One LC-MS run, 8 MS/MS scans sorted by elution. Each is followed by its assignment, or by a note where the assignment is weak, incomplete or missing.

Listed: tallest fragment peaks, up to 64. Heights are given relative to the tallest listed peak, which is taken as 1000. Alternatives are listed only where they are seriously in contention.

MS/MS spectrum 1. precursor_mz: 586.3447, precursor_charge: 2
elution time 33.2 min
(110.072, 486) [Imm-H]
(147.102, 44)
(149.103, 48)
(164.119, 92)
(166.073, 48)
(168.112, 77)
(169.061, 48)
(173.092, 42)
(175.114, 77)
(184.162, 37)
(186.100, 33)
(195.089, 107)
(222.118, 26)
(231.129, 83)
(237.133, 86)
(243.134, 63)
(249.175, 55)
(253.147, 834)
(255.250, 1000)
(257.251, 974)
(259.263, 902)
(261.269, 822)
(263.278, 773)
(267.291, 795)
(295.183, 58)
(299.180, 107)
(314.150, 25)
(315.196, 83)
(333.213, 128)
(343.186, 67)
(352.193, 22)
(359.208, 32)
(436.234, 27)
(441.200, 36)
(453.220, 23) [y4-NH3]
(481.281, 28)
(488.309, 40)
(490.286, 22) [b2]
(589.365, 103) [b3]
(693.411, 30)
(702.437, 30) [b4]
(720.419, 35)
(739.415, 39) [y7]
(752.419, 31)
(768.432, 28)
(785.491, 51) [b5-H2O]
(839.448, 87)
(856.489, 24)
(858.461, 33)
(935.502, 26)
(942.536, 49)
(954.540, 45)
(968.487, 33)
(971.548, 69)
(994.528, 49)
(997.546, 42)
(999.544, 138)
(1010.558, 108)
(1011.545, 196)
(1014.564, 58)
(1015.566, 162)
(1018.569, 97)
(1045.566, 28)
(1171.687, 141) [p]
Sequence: [TMTpro]-QGVLTHGR [very likely, 90%]
Elemental formula: C44[13C]7H87N15[15N]2O14
Intensity explained: 9%

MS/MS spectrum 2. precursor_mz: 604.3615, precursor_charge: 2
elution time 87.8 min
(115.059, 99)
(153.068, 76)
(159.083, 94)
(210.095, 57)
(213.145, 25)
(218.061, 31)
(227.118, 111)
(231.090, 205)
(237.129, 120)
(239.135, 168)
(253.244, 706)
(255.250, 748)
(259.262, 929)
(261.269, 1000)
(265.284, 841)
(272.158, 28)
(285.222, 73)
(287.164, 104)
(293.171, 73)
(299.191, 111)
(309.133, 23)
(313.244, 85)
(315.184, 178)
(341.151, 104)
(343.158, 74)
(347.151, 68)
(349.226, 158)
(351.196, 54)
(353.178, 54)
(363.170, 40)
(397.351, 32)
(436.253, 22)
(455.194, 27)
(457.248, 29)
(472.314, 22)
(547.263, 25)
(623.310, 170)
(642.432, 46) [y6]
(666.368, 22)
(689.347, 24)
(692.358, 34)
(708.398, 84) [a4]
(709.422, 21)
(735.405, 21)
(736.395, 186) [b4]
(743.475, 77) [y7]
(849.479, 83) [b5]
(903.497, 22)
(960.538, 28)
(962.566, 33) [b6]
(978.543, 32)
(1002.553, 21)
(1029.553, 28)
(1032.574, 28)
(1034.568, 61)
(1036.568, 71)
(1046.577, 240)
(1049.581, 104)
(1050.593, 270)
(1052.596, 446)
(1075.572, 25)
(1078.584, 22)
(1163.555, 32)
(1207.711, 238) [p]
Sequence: [TMTpro]-C[Carbamidomethyl]TVALLAR [very likely, 90%]
Elemental formula: C46[13C]7H95N13[15N]2O14S
Intensity explained: 8%
Protein match: Uncharacterized protein (I79_011535, G3HLE7)
Taxon: Cricetulus griseus

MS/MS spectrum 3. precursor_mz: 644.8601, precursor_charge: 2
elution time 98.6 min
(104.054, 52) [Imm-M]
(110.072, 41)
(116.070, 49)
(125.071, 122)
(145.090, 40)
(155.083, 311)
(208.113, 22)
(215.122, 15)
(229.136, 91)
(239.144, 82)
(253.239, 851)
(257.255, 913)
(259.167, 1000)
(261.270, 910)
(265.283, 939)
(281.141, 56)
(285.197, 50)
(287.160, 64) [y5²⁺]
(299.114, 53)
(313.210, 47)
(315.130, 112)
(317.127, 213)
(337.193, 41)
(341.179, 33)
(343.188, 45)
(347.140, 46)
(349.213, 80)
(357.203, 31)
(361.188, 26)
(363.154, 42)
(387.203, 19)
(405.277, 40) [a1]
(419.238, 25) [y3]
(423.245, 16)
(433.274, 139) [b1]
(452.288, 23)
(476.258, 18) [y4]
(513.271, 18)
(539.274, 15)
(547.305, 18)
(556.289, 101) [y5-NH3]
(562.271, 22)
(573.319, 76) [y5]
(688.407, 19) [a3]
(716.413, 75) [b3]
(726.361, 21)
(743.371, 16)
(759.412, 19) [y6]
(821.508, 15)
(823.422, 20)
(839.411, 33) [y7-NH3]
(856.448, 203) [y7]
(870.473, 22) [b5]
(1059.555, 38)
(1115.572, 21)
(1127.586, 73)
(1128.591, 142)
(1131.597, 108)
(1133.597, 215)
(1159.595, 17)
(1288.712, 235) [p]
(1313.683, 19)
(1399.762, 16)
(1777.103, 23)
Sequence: [TMTpro]-QPWPGIMR [very likely, 90%]
Elemental formula: C53[13C]7H94N14[15N]2O13S
Intensity explained: 14%

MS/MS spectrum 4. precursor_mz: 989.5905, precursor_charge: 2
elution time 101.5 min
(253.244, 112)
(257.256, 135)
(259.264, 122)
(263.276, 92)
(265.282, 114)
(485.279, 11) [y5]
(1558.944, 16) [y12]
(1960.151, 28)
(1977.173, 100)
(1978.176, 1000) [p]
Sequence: [TMTpro]-DMLLANK[TMTpro]VPAAAR [toss-up, 60%]

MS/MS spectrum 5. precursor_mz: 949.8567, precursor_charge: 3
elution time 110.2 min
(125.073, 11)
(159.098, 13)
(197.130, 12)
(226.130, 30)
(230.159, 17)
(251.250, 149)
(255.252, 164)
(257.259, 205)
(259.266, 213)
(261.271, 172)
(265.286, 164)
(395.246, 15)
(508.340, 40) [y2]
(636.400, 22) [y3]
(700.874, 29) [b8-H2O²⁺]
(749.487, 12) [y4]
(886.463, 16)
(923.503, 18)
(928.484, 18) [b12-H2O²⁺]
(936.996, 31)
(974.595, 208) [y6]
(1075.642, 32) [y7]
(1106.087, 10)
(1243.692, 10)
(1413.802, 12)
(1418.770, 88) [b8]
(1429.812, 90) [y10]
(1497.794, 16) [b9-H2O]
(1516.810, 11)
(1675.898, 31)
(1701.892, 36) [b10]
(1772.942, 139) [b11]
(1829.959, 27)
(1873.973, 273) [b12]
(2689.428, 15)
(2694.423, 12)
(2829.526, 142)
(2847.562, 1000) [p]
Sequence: [TMTpro]-K[TMTpro]GSMTMSSPWATPQLQGK[TMTpro] [very likely, 90%]
Elemental formula: C107[13C]21H210N26[15N]6O35S2
Intensity explained: 57%
Protein match: Monofunctional C1-tetrahydrofolate synthase, mitochondrial (Mthfd1l, G3GU10)
Taxon: Cricetulus griseus

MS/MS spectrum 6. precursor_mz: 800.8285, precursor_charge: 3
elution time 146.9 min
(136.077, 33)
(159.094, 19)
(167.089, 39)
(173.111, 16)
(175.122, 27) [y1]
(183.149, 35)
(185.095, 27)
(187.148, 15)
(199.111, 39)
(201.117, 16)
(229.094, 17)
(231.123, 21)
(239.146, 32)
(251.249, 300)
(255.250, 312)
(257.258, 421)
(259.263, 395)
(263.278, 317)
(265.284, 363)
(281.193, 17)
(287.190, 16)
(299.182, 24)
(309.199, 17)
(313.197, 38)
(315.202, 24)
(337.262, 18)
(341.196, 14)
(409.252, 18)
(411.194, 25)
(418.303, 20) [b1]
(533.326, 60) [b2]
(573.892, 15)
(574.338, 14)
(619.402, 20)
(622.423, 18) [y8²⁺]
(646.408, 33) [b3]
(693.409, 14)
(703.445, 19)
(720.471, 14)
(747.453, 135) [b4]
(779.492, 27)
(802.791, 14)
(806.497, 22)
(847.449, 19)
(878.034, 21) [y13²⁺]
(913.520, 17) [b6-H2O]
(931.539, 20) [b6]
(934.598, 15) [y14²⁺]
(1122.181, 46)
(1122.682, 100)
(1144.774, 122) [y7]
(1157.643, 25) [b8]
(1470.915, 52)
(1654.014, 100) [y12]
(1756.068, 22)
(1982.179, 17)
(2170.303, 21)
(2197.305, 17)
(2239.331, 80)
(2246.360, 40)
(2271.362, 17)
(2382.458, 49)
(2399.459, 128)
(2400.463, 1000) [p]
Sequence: [TMTpro]-LDLTPSPEVPLTILK[TMTpro]R [very likely, 90%]
Elemental formula: C98[13C]14H192N22[15N]4O30
Intensity explained: 32%
Protein match: Legumain (Lgmn, G3I1H5)
Taxon: Cricetulus griseus

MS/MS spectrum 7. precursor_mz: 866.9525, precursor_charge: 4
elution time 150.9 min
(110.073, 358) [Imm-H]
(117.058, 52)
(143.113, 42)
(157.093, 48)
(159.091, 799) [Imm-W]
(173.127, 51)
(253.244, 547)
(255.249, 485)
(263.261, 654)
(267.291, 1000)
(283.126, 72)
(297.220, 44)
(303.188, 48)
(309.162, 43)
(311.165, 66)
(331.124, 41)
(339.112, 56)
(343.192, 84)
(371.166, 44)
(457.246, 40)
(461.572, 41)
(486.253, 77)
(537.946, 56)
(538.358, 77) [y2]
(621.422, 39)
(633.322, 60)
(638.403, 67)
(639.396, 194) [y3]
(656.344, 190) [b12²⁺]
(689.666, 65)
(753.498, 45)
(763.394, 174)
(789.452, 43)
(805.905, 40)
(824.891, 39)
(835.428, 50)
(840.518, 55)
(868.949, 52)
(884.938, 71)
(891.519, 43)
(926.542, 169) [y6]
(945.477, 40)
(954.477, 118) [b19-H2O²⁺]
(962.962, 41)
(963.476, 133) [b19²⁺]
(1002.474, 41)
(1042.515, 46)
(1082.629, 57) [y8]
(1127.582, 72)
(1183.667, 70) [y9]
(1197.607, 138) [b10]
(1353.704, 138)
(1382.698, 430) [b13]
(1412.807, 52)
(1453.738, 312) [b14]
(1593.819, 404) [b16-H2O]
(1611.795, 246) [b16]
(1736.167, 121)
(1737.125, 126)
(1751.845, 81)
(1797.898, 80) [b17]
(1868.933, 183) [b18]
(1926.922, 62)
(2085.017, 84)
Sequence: [TMTpro]-DVHAASSPGAGGAAASWAGWAVTGVSSLTSK[TMTpro] [very likely, 90%]
Elemental formula: C140[13C]14H240N38[15N]4O48
Intensity explained: 43%
Protein match: N-terminal kinase-like protein (Scyl1, G3IGT2)
Taxon: Cricetulus griseus

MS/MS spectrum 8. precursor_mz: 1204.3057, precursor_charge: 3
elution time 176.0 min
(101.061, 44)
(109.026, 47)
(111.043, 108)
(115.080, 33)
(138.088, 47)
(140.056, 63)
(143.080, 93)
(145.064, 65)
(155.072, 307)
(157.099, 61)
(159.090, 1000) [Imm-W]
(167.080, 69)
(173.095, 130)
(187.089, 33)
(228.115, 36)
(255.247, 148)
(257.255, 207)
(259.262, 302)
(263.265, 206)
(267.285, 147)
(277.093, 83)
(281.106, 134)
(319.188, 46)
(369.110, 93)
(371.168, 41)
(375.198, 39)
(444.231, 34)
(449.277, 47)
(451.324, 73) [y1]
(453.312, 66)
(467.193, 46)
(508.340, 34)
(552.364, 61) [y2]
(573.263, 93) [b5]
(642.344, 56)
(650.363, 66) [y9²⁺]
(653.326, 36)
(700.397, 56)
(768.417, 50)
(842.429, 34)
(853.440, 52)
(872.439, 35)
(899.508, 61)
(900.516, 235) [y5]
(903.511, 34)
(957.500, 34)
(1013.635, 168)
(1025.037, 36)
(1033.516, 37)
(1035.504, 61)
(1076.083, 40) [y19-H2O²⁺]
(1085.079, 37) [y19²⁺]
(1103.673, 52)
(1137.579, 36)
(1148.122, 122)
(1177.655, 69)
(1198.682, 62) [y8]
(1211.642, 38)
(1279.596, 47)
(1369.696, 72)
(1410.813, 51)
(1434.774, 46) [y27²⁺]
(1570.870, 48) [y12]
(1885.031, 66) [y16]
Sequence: [Acetyl]-SSWLGGLGSGLGQSLGQVGGSLASLTGQISNFTK[TMTpro] [very likely, 90%]
Elemental formula: C152[13C]7H257N41[15N]2O52
Intensity explained: 31%
Protein match: Thyroid hormone receptor interactor 11 (Trip11, A0A8C2LRS5)
Taxon: Cricetulus griseus

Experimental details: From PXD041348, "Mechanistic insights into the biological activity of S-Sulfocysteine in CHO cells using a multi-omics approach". The specimen is from Cricetulus griseus. Sample conditions: run type: fraction series; strain: CHO-K1 GS; material: cells; extract: tryptic peptides, high pH reversed-phase fraction; fraction: fraction 4. The peptides come from proteins digested with trypsin. Acquisition was done on timsTOF Pro.